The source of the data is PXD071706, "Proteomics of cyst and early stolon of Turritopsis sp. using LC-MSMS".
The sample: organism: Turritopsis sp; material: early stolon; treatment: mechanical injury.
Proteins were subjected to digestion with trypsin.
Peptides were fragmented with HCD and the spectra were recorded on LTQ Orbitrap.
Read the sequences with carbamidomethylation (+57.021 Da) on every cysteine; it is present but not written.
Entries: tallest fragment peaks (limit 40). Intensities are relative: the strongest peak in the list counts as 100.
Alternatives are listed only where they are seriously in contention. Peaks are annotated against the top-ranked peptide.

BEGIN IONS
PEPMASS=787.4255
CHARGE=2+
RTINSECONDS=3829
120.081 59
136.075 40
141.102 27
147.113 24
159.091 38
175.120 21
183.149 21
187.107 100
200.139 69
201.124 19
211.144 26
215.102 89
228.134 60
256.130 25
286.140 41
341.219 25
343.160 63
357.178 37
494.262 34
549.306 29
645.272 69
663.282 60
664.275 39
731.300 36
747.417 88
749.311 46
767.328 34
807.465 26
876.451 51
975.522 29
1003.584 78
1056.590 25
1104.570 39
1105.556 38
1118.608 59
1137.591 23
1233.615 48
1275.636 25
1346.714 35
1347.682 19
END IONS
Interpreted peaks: none
Rank 1: no peptide assigned
Neutral mass: 1572.836 Da